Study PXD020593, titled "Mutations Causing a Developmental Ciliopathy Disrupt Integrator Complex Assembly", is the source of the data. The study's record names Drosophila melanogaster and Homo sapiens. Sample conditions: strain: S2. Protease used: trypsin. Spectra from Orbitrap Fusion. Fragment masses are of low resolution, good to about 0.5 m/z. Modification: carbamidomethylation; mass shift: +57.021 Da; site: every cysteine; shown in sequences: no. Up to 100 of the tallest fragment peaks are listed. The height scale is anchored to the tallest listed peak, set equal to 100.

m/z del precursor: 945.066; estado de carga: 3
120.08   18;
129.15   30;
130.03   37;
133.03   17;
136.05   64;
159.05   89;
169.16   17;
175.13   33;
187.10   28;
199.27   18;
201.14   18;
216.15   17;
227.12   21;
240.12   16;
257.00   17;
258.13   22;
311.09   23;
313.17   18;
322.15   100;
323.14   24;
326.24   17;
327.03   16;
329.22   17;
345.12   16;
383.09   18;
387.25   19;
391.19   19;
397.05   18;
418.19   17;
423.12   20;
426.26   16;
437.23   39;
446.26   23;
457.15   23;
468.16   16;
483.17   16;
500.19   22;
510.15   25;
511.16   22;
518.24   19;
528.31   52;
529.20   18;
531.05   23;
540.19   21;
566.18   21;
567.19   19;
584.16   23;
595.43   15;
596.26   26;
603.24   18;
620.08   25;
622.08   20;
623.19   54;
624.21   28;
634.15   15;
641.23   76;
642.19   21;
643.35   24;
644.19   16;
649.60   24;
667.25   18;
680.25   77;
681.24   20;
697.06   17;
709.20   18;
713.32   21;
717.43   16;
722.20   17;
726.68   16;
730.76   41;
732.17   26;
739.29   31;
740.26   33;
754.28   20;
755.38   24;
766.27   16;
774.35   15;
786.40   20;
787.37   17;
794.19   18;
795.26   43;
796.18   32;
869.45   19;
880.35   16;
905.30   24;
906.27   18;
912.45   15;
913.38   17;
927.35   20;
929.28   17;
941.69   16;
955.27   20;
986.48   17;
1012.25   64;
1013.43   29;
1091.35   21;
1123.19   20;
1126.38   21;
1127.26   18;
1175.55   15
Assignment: LSQQALIDCSWAYGNNGCDGGEDFR
How sure: confident, 99%
Other possibilities: none
Mods: only the fixed ones; Formula: C118H173N35O43S2; Calculated mass: 2832.1868 Da; Explained intensity: 43%; Cleavages seen: 19 of 24; Species: Drosophila melanogaster; Stretches of unproven order: L1-S2, C9-W11, Y13-N15
Fragment assignments:
y1 175.13
y2 322.15
y3 437.23
y4 566.18
y5 623.19
y6 680.25
y7 795.26
y8 955.27
y9 1012.25
y10 1126.38
y13²⁺ 730.76
y14²⁺ 766.27
b2 201.14
b3 329.22
b4 457.15
b5 528.31
b6 641.23
b7 754.28
b8 869.45
b3-H2O 311.09
immonium F 120.08
immonium Y 136.05
immonium W 159.05
b5 iso1 529.20
y5 iso1 624.21
b6 iso1 642.19
y6 iso1 681.24
y9 iso1 1013.43
y10 iso1 1127.26